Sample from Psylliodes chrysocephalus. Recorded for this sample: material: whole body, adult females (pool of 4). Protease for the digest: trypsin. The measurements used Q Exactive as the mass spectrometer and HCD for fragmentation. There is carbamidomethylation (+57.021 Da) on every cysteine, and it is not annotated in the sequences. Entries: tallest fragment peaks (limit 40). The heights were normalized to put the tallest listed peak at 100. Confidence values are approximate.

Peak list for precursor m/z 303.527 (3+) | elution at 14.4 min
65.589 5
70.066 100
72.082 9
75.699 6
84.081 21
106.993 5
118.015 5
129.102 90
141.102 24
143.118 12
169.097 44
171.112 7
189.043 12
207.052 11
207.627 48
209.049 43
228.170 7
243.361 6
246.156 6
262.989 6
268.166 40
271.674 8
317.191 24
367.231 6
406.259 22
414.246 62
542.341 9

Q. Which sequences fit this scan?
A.
1. PAVVKPAAR (confident)

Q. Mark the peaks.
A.
m/z 70.066: immonium P
m/z 414.246: y4
m/z 207.627: y4^2
m/z 169.097: b2
m/z 268.166: b3
m/z 317.191: y3
m/z 141.102: a2
m/z 406.259: y8^2
m/z 84.081: immonium K-NH3
m/z 143.118: int AV-CO
m/z 72.082: immonium V
m/z 542.341: y5
m/z 271.674: y5^2
m/z 171.112: int AV
m/z 228.170: int VK
m/z 246.156: y2
m/z 367.231: b4

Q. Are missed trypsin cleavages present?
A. Count: 0.

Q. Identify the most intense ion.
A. The ion observed at m/z 70.066 is immonium P. It represents the immonium ion of proline.

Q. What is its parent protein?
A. Charged multivesicular body protein 4b (PSYICH_LOCUS11995, A0A9P0D8J9), residues 197 to 205.